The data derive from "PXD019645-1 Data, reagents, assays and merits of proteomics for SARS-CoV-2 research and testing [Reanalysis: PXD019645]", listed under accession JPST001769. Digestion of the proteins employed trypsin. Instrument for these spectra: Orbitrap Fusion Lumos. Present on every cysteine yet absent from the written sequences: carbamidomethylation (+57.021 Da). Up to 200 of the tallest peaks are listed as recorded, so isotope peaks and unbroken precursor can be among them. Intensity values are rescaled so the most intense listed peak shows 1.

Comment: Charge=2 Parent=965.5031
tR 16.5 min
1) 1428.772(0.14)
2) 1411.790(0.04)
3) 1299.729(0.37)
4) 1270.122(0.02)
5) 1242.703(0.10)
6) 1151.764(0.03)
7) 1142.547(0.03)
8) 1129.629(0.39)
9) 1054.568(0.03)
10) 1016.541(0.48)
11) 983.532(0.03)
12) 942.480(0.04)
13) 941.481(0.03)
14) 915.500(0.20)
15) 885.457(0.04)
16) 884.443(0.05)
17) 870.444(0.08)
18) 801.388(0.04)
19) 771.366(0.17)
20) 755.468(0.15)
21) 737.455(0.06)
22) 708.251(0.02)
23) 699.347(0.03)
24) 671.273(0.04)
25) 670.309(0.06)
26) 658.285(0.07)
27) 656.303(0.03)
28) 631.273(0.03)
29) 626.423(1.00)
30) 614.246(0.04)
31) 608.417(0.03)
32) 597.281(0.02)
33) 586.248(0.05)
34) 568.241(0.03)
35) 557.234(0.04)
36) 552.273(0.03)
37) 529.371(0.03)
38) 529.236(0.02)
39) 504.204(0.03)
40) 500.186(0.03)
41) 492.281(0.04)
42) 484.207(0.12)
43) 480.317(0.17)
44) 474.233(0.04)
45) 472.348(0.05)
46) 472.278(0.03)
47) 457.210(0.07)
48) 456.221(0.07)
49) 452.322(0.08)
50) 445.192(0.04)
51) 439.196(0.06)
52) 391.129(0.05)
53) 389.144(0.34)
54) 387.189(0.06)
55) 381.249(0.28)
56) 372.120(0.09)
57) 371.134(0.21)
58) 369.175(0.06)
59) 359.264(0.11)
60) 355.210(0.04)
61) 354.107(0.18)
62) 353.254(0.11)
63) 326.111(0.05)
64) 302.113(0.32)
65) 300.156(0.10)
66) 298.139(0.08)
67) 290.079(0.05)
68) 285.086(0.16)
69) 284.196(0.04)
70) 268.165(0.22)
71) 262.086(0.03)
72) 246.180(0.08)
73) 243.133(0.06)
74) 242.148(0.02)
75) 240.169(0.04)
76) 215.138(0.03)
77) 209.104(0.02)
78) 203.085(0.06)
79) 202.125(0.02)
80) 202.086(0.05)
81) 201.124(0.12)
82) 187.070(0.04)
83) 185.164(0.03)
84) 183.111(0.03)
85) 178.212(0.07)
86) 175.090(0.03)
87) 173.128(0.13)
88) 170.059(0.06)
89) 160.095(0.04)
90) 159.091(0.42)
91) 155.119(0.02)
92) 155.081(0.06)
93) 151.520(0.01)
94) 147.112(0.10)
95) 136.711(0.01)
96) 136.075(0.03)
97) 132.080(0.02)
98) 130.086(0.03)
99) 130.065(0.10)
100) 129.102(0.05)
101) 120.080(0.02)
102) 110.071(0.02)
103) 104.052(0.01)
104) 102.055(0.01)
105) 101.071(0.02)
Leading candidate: WDSLEGLLTCEPGLLVK, 0.99
Elemental formula: C87H140N20O27S
Monoisotopic mass: 1928.9918 Da
Share of listed intensity explained: 67%
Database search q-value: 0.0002
Precursor neutral mass: 1928.992 Da
Ions assigned: y1 at 147.11, y2 at 246.18, y3 at 359.26, y4 at 472.35, y5 at 529.37, y6 at 626.42, y7 at 755.47, y8 at 915.50, y9 at 1016.54, y10 at 1129.63, y11 at 1242.70, y12 at 1299.73, y13 at 1428.77, b2 at 302.11, b3 at 389.14, b5 at 631.27, y1-18 at 129.10, y1-17 at 130.09, y7-18 at 737.46, b3-18 at 371.13, internal PG at 155.08, internal SL-28 at 173.13, internal SL-18 at 183.11, internal EG at 187.07, internal SL at 201.12, internal LT at 215.14, internal LE at 243.13, internal TC at 262.09, internal PGL at 268.17, internal GLL at 284.20, internal CE at 290.08, internal LEG at 300.16, internal PGLL at 381.25, internal SLEG at 387.19, internal TCE at 391.13, internal DSLE at 445.19, internal PGLLV at 480.32, immonium E at 102.06, immonium W at 159.09, immonium W isotope at 160.10, internal SL isotope at 202.13